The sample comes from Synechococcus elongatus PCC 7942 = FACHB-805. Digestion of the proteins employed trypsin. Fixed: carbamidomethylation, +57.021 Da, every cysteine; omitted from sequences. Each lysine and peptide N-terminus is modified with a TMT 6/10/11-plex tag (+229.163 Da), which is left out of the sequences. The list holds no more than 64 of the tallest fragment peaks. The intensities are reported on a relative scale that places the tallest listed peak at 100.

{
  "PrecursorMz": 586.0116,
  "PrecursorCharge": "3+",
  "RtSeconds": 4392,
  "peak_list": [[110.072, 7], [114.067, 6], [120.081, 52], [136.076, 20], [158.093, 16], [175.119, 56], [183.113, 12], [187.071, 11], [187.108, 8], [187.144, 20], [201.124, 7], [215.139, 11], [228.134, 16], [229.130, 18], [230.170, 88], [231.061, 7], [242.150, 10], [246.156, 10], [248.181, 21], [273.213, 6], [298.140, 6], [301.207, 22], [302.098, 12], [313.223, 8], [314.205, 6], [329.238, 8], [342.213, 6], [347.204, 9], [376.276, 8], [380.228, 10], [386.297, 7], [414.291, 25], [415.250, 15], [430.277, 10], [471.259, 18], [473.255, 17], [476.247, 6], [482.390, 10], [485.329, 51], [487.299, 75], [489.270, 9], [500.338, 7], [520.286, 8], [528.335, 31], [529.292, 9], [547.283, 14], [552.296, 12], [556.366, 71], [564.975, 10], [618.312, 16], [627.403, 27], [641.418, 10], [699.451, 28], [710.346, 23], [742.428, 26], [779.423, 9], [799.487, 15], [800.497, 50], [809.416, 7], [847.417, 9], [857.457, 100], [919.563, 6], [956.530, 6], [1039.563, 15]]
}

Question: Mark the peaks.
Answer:
y1 +R 175.12
y2 +A 246.16
y4 +AI 430.28
y5 +G 487.30
y7 +LV 699.45
y8 +T 800.50
b1 +A 301.21
b2 +I 414.29
b3 +A 485.33
b4 +A 556.37
b5 +A 627.40
b6 +D 742.43
b7 +D 857.46
b8 +V 956.53
y1-NH3 158.09
y2-NH3 229.13
y3-NH3 342.21
b9-H2O 1039.56
a1 273.21
a2 386.30
VT-H2O internal 183.11
AD internal 187.07
TL-CO internal 187.14
VT internal 201.12
TL internal 215.14
VGA internal 228.13
DD internal 231.06
GAI internal 242.15
ADD internal 302.10
VTL internal 314.21
cleaved tag 230.17

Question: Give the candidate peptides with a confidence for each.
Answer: AIAAADDVTLVGAIAR, 99%
Looks chimeric with: QGILTGFVYAETAR/3 at m/z 585.66, with y3 347.20, b2 415.25, y4 476.25, b3 528.34, y5 547.28, b4 641.42, y6 710.35, b6 799.49, y7 809.42